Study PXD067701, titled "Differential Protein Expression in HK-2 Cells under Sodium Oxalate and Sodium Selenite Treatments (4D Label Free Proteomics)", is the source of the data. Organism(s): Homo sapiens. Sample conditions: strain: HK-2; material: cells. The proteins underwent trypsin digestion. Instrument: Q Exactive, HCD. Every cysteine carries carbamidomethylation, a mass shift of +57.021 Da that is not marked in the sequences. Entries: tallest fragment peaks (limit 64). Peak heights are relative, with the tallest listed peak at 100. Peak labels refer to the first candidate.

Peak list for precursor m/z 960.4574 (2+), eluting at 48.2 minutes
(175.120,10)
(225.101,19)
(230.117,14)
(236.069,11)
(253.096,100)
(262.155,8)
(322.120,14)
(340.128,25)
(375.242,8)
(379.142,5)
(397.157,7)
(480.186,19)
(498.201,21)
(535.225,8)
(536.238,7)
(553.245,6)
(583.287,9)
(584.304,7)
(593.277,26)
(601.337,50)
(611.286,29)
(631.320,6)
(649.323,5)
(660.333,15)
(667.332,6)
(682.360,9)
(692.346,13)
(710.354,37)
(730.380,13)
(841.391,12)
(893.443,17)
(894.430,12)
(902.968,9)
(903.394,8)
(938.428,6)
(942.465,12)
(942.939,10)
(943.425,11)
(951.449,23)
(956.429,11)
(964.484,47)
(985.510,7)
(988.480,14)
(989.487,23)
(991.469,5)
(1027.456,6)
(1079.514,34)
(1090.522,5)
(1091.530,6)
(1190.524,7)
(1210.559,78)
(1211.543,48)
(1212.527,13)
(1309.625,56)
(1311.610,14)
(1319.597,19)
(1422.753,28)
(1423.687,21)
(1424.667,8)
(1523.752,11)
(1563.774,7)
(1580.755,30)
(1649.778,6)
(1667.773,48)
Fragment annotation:
ion	m/z
y1	175.120
y2	262.155
y3	375.242
y5	601.337
y6	730.380
y7	893.443
y8	964.484
y9	1079.514
y10	1210.559
y11	1309.625
y13	1523.752
y14	1580.755
b2	253.096
b3	340.128
b4	397.157
b5	498.201
b6	611.286
b7	710.354
b8	841.391
b9	956.429
b10	1027.456
b11	1190.524
y5-NH3	584.304
y14-NH3	1563.774
y15-H2O	1649.778
y16-NH3^2	894.430
b3-H2O	322.120
b4-H2O	379.142
b5-H2O	480.186
b6-H2O	593.277
b7-H2O	692.346
b9-H2O	938.428
a2	225.101
a6	583.287
a7	682.360
parent-H2O^2	951.449
Best hit: DHSGTLVMDAYEPEISR
Conf.: 99%
Mods: none
Monoisotopic mass: 1918.8731 Da
Share of listed intensity explained: 67%
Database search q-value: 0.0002
Protein: Signal peptidase complex subunit 2 (SPCS2, Q15005)
Residues: 198-214